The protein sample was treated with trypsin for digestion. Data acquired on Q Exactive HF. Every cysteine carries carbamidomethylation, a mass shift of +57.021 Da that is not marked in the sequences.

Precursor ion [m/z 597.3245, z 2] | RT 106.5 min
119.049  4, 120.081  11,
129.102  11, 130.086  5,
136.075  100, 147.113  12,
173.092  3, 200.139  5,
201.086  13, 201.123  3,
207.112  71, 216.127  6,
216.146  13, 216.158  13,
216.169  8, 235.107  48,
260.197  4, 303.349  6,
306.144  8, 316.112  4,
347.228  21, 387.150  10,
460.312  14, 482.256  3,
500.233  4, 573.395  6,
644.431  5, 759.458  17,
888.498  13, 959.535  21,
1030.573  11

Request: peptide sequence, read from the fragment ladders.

With a charge of 2+, the precursor at m/z 597.3245 amounts to 1192.634 Da as a neutral molecule.

We read the y series from the C-terminus, starting from water plus a proton (19.018):
y1 147.113: +128.095 = K
y2 260.197: +113.084 = L/I
y3 347.228: +87.031 = S
y4 460.312: +113.084 = L/I
y5 573.395: +113.083 = L/I
y6 644.431: +71.036 = A
y7 759.458: +115.027 = D
y8 888.498: +129.040 = E
y9 959.535: +71.037 = A
y10 1030.573: +71.038 = A
Step from the last y ion to MH+: 163.07 = Y

b-ion series, N-terminus onward, starting at 1.007 (a proton):
b2 235.107: +234.100 = tentatively A + Y, or F + S, or H + P, order unknown
b3 306.144: +71.037 = A

The peptide in the match is YAAEDALISLK, at 1192.634 Da by calculation. Note that the steps do not separate L from I.

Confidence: 99%
Annotated peaks: y1 (147.113) | y2 (260.197) | y3 (347.228) | y4 (460.312) | y5 (573.395) | y6 (644.431) | y7 (759.458) | y8 (888.498) | y9 (959.535) | y10 (1030.573) | b2 (235.107) | b3 (306.144) | y1-H2O (129.102) | y1-NH3 (130.086) | a2 (207.112) | internal AE-CO (173.092) | internal AE (201.086) | internal IS (201.123) | internal AED (316.112) | internal AAED (387.150) | imm(Y) (136.075)